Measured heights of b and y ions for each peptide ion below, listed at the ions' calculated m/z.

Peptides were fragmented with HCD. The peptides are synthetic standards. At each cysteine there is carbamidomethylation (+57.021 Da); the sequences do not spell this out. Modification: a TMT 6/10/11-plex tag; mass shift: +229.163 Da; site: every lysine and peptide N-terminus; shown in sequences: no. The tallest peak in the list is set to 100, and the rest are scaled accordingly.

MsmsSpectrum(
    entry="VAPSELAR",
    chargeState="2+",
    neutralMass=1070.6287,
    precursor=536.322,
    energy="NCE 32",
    peakList={713.403: (100, "b5"), 175.119: (76, "y1"), 743.405: (74, "y7"), 329.239: (56, "b1"), 400.276: (49, "b2"), 672.367: (48, "y6"), 359.240: (41, "y3"), 897.524: (41, "b7"), 826.487: (40, "b6"), 584.361: (9, "b4"), 246.156: (4, "y2"), 575.315: (2, "y5"), 336.687: (1, "y6^2"), 497.328: (1, "b3")}
)

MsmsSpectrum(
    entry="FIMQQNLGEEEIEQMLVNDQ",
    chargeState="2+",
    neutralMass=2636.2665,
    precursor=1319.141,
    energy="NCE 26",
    peakList={1104.607: (100, "b7"), 376.146: (97, "y3"), 262.103: (63, "y2"), 588.299: (56, "y5"), 1290.671: (56, "b9"), 475.215: (55, "y4"), 991.523: (47, "b6"), 490.323: (40, "b2"), 877.480: (37, "b5"), 719.339: (35, "y6"), 621.363: (34, "b3"), 1161.629: (34, "b8"), 147.076: (31, "y1"), 1661.841: (31, "b12")}
)

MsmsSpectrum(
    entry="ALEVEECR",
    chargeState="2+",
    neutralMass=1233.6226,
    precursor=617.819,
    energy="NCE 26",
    peakList={335.150: (100, "y2"), 900.488: (89, "b6"), 771.445: (45, "b5"), 543.334: (30, "b3"), 464.192: (25, "y3"), 692.303: (21, "y5"), 934.430: (19, "y7"), 301.207: (16, "b1"), 642.402: (16, "b4"), 175.119: (13, "y1"), 821.346: (11, "y6"), 1060.518: (11, "b7"), 414.291: (9, "b2"), 593.235: (3, "y4")}
)

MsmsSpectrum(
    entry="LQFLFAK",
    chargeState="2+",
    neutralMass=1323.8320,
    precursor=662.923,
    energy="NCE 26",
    peakList={982.592: (100, "y6"), 343.254: (91, "b1"), 594.381: (88, "y3"), 731.465: (80, "b4"), 854.534: (74, "y5"), 471.313: (71, "b2"), 447.313: (64, "y2"), 707.465: (59, "y4"), 878.534: (48, "b5"), 618.381: (44, "b3"), 376.276: (39, "y1"), 949.571: (33, "b6")}
)

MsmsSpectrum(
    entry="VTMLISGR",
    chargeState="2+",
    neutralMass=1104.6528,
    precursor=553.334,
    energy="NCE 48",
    peakList={561.327: (100, "b3"), 430.286: (85, "b2"), 175.119: (68, "y1"), 674.411: (44, "b4"), 329.239: (41, "b1"), 232.140: (18, "y2"), 319.172: (18, "y3"), 432.257: (14, "y4"), 777.429: (12, "y7"), 545.341: (10, "y5"), 676.381: (8, "y6"), 787.495: (3, "b5")}
)

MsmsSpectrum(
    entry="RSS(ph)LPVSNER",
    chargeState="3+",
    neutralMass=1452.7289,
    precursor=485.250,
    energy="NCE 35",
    peakList={701.358: (100, "y6"), 505.237: (41, "y4"), 175.119: (34, "y1"), 351.182: (26, "y6^2"), 320.654: (21, "b3^2"), 604.305: (20, "y5"), 814.442: (16, "y7"), 237.155: (15, "b2^2"), 193.639: (10, "b1^2"), 418.204: (5, "y3"), 475.257: (5, "b6^2"), 304.162: (2, "y2"), 473.303: (2, "b2"), 575.795: (2, "b8^2"), 640.316: (2, "b9^2"), 386.271: (1, "b1"), 425.723: (1, "b5^2")}
)

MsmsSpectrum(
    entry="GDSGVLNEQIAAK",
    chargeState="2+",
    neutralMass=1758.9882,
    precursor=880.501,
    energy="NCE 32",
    peakList={518.350: (100, "y3"), 402.219: (96, "b2"), 376.276: (92, "y1"), 645.341: (82, "b5"), 447.313: (81, "y2"), 872.468: (68, "b7"), 758.425: (53, "b6"), 1129.569: (48, "b9"), 631.434: (40, "y4"), 1001.510: (39, "b8"), 1002.578: (38, "y7"), 546.272: (37, "b4"), 759.493: (32, "y5"), 1242.653: (32, "b10"), 1115.662: (28, "y8"), 1313.690: (27, "b11"), 1358.784: (22, "y11"), 489.251: (20, "b3"), 888.535: (20, "y6"), 1384.727: (18, "b12"), 287.192: (12, "b1"), 1271.752: (8, "y10"), 1473.811: (4, "y12")}
)

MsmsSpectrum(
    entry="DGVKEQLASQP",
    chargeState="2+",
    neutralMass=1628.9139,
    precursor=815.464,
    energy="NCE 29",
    peakList={757.933: (100, "b10^2"), 650.387: (30, "b8^2"), 693.903: (27, "b9^2"), 614.859: (16, "y9^2"), 558.327: (9, "b6^2"), 345.197: (7, "b1"), 494.297: (4, "b5^2"), 116.071: (2, "y1"), 501.287: (2, "b3"), 1115.646: (2, "b6"), 1228.710: (2, "y9"), 1299.767: (2, "b8"), 1386.799: (2, "b9"), 244.129: (1, "y2"), 331.161: (1, "y3"), 987.588: (1, "b5"), 1285.731: (1, "y10")}
)